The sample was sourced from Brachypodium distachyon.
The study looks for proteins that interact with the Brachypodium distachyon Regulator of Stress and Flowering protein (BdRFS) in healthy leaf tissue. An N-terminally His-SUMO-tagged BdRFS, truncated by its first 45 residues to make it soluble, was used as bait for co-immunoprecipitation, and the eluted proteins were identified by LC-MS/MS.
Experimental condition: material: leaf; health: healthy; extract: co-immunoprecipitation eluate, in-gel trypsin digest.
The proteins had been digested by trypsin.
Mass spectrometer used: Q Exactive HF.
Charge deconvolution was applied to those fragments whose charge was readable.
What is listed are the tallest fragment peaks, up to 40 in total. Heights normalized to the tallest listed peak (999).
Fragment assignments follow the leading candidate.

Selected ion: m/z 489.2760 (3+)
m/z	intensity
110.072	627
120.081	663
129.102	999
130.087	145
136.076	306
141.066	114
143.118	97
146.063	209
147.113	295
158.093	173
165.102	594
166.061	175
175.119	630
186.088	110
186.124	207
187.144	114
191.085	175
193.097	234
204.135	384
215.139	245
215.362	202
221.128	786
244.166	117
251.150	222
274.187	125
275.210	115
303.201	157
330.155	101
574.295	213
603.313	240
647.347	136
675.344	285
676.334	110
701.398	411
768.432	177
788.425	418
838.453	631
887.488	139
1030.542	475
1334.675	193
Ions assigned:
m/z 175.119: y1
m/z 603.313: y5
m/z 788.425: y7
m/z 887.488: y8
m/z 251.150: b2
m/z 158.093: y1-NH3
m/z 110.072: H immonium
Best match: IHAGTVVGKLEGER
Estimated confidence: probable
Alternatives: nothing close
Mods: none
Formula: C63H108N20O20
Calculated monoisotopic mass: 1464.8049 Da
Error: +0.9 ppm
Bonds covered: 5 of 13
Observed mass: 1464.806 Da
Order taken from the database: I1-H2, A3-V6, G8-K9, L10-E13